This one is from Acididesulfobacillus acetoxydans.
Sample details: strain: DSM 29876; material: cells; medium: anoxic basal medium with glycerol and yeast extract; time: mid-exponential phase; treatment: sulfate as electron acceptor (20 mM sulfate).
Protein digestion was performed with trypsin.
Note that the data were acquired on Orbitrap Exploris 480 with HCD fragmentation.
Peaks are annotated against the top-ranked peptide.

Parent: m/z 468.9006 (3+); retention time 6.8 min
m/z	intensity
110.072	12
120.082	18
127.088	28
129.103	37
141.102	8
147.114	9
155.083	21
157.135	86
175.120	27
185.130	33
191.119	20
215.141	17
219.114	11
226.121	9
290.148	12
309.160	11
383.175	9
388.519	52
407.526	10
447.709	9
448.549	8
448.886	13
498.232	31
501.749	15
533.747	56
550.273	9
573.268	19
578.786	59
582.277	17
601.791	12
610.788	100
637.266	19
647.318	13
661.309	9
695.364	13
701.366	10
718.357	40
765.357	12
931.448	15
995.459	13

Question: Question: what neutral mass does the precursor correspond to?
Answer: 1403.680 Da. Working: subtract the proton mass 1.00728 from the m/z, then multiply by 3.

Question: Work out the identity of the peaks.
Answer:
127.088: internal GP-CO
155.083: internal GP
157.135: a2
175.120: y1
185.130: b2
226.121: internal GPA
290.148: y2
388.519: y10^3
407.526: y11^3
447.709: y7^2
498.232: y8^2
501.749: y9-CH4SO^2
533.747: y9^2
573.268: y10-H2O^2
578.786: y11-CH4SO^2
582.277: y10^2
601.791: y11-H2O^2
610.788: y11^2
637.266: y5
701.366: y6-CH4SO
765.357: y6
995.459: y8

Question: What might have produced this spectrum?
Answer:
1. ALGPATEKAM[+15.9949]EDR, 99%